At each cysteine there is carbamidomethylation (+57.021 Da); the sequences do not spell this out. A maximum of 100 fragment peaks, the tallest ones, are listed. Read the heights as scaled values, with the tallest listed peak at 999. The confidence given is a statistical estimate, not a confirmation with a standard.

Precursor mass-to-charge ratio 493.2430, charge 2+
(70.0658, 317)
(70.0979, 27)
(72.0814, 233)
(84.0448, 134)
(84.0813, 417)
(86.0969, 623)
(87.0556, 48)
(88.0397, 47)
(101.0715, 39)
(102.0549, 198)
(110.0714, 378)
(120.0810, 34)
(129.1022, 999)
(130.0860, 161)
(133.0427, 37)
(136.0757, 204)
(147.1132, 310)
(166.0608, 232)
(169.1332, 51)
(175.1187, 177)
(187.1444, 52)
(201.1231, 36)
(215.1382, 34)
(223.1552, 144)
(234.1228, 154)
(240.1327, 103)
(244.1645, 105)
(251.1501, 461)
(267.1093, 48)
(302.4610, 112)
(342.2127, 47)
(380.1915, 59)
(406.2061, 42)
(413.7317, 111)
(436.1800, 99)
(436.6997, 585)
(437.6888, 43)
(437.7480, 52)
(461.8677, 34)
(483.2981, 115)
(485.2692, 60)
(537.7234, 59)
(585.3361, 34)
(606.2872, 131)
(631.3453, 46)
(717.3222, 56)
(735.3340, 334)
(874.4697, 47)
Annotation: 147.1132 [y1 +K], 436.1800 [y3 +CE], 606.2872 [y5 +GI], 735.3340 [y6 +E], 436.6997 [y7²⁺ +H], 251.1501 [b2 +LH], 380.1915 [b3 +E], 129.1022 [y1-H2O], 130.0860 [y1-NH3], 717.3222 [y6-H2O], 223.1552 [a2], 267.1093 [internal-HE], 84.0448 [imm. E-H2O], 84.0813 [imm. K-NH3], 86.0969 [imm. L/I], 102.0549 [imm. E], 110.0714 [imm. H], 133.0427 [imm. C(cam)]
First choice: LHEGICEK (prob. 99%)
Theoretical neutral mass: 984.4699 Da; Precursor error: +1.6 ppm; Share of listed intensity explained: 66%; Cleavages seen: 5 of 7; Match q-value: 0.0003; Protein: B3/B4 tRNA-binding domain-containing protein (100122893, A0A7M7G709); Measured neutral mass: 984.471 Da; Residues the ladder does not order: G4-I5, C6-E7

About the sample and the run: Source organism: Nasonia vitripennis. Enzyme used for proteolysis: trypsin. Analysis was carried out on Q Exactive HF.